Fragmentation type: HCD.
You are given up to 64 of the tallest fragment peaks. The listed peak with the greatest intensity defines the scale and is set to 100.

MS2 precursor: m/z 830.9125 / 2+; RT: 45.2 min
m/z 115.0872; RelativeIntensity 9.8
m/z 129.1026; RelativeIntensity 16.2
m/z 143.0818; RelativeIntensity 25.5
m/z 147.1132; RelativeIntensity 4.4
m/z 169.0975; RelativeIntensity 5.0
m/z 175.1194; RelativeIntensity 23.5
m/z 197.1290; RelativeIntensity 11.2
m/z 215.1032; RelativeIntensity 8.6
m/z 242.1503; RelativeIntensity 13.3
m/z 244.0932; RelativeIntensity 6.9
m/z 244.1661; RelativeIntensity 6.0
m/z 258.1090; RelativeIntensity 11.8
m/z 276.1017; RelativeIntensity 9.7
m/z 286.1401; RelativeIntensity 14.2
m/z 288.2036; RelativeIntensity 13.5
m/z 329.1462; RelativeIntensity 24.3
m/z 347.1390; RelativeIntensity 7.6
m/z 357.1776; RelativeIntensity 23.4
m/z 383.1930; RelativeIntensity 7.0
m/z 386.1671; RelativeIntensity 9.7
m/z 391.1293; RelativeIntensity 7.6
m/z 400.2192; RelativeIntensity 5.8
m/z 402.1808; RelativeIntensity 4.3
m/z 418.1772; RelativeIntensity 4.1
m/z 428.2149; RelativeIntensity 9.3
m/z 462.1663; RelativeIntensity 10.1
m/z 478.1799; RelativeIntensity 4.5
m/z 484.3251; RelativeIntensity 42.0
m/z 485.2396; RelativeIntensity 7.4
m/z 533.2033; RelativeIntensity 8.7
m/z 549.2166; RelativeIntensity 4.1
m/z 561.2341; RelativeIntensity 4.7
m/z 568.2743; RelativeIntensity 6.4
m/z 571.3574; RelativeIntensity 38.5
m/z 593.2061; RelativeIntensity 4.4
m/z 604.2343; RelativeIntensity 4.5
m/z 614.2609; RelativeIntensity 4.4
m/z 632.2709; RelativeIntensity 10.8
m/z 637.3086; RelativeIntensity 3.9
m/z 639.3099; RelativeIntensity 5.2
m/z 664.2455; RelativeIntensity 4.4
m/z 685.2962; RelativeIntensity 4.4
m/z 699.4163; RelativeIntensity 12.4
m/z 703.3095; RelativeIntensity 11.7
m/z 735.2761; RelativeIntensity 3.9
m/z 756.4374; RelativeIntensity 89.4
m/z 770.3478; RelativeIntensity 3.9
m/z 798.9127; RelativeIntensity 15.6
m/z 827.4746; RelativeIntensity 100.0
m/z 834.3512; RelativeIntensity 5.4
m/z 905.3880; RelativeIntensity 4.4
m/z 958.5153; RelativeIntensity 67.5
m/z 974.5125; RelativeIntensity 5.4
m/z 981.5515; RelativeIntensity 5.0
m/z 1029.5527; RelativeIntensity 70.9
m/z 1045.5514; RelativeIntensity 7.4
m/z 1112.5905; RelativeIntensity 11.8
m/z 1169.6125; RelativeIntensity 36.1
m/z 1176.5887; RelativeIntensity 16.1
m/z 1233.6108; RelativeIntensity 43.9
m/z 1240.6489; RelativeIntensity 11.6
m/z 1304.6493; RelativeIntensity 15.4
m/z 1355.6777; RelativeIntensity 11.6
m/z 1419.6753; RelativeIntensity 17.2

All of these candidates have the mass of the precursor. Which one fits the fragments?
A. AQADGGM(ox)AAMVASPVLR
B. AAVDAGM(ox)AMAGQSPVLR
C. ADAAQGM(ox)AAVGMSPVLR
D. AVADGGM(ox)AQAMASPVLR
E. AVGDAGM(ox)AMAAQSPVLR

The answer is B.

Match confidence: near certain
Labelled peaks:
- y1, 175.1194
- y2, 288.2036
- y4, 484.3251
- y5, 571.3574
- y6, 699.4163
- y7, 756.4374
- y8, 827.4746
- y9, 958.5153
- y10, 1029.5527
- y11, 1176.5887
- y12, 1233.6108
- y13, 1304.6493
- y14, 1419.6753
- b2, 143.0818
- b3, 242.1503
- b4, 357.1776
- b5, 428.2149
- b6, 485.2396
- b7, 632.2709
- b8, 703.3095
- b9, 834.3512
- b10, 905.3880
- y11-CH4SO, 1112.5905
- y12-CH4SO, 1169.6125
- y13-CH4SO, 1240.6489
- y14-CH4SO, 1355.6777
- b7-CH4SO, 568.2743
- b7-H2O, 614.2609
- b8-CH4SO, 639.3099
- b8-H2O, 685.2962
- b9-CH4SO, 770.3478
- a2, 115.0872
- a5, 400.2192
- prec-CH4SO^2, 798.9127
- internal PV, 197.1290
- internal VD, 215.1032
- internal DAG, 244.0932
- internal AGM(ox), 276.1017
- internal AVD, 286.1401
- internal AGM(ox)A, 347.1390
- internal DAGM(ox), 391.1293